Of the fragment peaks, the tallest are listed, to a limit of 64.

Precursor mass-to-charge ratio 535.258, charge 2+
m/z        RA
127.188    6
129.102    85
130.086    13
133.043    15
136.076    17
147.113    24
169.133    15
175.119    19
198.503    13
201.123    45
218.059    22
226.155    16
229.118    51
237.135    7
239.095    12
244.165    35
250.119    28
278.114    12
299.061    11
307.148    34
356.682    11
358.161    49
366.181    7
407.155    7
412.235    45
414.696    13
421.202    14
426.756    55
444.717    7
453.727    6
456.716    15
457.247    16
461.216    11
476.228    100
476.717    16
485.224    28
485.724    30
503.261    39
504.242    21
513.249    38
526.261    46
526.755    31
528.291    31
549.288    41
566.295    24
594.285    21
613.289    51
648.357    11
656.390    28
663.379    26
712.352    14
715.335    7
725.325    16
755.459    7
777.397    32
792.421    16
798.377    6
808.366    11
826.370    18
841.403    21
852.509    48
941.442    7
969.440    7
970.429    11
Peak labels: y1 +R 175.119, y4 +PM(+15.99)G 476.228, y5 +H 613.289, y5^2 307.148, y6 +V 712.352, y6^2 356.682, y7 +E 841.403, y7^2 421.202, y8 +E 970.429, y8^2 485.724, b2 +VE 229.118, b3 +E 358.161, b5 +VH 594.285, y5-64 549.288, y6-64 648.357, y7-64 777.397, y8-64^2 453.727, y8-18^2 476.717, a2 201.123, a5 566.295, parent-64^2 503.261, parent-18^2 526.261
Best match: VEEVHPM(+15.99)GR
Est. probability: 99%
Monoisotopic mass: 1068.5022 Da; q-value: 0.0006; Protein's organism: Stylophora pistillata; Residues whose order the peaks leave open: P6-G8

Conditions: The material is from Stylophora pistillata. Experimental condition: material: whole body tissue; treatment: seawater pCO2 ~480 ppm (control); time: 62 days; medium: seawater at 28 C; method: Q Exactive HF, label-free. The proteins underwent trypsin digestion. Method used for fragmentation: HCD.